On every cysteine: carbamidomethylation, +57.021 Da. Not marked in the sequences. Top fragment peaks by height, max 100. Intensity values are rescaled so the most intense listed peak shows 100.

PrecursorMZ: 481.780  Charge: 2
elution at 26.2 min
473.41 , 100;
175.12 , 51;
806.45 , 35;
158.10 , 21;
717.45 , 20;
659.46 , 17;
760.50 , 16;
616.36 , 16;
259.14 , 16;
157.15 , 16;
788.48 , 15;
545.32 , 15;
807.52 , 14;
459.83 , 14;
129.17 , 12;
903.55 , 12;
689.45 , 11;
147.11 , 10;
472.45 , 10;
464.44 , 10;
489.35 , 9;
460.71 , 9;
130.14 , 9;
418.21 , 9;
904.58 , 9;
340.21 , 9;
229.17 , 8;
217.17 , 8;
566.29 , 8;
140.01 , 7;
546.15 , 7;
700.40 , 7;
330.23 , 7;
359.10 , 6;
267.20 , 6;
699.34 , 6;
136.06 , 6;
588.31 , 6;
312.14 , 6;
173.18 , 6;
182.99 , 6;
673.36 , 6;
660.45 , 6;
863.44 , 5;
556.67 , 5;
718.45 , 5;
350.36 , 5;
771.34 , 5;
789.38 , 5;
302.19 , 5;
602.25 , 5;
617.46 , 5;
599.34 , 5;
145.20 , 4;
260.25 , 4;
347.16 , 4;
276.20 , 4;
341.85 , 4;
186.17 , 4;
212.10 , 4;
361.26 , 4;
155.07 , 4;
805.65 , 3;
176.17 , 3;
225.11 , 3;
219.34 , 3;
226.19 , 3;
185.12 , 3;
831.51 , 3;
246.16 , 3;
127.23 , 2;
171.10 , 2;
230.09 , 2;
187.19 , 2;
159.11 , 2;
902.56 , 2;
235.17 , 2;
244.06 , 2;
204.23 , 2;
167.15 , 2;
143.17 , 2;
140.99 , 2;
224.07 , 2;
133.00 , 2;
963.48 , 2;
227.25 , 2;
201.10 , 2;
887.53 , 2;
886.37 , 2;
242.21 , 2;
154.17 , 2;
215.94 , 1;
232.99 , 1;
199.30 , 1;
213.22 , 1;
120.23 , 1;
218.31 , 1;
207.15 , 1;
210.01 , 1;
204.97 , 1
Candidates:
* RFGIAATAR: 99%
Modifications: none; Elemental formula: C42H71N15O11; Monoisotopic mass: 961.5457 Da; Intensity explained: 43%; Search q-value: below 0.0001; Source protein: Cysteine desulfurase (csd, I7FDC2); Position in protein: 379-387; Taxon: Mycolicibacterium smegmatis; Observed mass: 961.545 Da
Ions assigned: [(129.17, "a1"), (157.15, "y1-H2O"), (158.10, "y1-NH3"), (175.12, "y1"), (229.17, "y2-NH3"), (246.16, "y2"), (276.20, "a2"), (347.16, "y3"), (361.26, "b3"), (418.21, "y4"), (489.35, "y5"), (545.32, "b5"), (546.15, "b5 13C"), (599.34, "b6-NH3"), (616.36, "b6"), (617.46, "b6 13C"), (659.46, "y7"), (660.45, "y7 13C"), (689.45, "a7"), (699.34, "b7-H2O"), (700.40, "b7-NH3"), (717.45, "b7"), (718.45, "b7 13C"), (771.34, "b8-NH3"), (788.48, "b8"), (806.45, "y8"), (807.52, "y8 13C")]

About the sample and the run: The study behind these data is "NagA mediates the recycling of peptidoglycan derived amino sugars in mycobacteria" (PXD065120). Material from Mycolicibacterium smegmatis was analysed. Sample conditions: material: whole cells; medium: Middlebrook 7H9; time: mid-exponential phase (OD600 0.8); genotype: wild type. For digestion, trypsin was used. Mass spectrometer used: Orbitrap Fusion. Fragment tolerance: 0.5 m/z.